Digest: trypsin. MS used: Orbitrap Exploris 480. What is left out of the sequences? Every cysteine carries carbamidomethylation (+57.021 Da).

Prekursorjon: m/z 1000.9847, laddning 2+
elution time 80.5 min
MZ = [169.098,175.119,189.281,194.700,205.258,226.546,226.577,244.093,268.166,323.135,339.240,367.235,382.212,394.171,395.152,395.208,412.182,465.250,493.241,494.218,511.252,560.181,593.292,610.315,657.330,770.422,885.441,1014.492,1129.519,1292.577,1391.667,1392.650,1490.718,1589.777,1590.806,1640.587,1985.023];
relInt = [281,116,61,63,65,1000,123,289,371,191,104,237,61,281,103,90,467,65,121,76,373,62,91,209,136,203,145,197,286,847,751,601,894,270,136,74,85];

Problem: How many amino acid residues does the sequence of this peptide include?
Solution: It contains 17 residues.

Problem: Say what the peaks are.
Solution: PA internal = 169.098, y(1) = 175.119, b(2) = 244.093, PAV internal = 268.166, b(3)-H2O = 323.135, PAVV internal = 367.235, b(4)-H2O = 394.171, b(4)-NH3 = 395.152, y(3) = 395.208, b(4) = 412.182, b(5)-H2O = 493.241, b(5)-NH3 = 494.218, b(5) = 511.252, b(6)-NH3 = 593.292, b(6) = 610.315, y(5) = 657.330, y(6) = 770.422, y(7) = 885.441, y(8) = 1014.492, y(9) = 1129.519, y(10) = 1292.577, y(11) = 1391.667, y(12) = 1490.718, y(13) = 1589.777

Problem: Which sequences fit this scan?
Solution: {"ENPAVVVYDEDIYVGYR": 0.99}

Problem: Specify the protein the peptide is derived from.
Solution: Beta-glucosidase (SAMN02745226_00449, A0A1M7S474), residues 563 to 579.

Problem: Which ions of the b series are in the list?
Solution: b2, b4, b5 and b6.

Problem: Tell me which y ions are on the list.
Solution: y1, y3, y5, y6, y7, y8, y9, y10, y11, y12 and y13.

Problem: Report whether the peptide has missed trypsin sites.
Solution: No.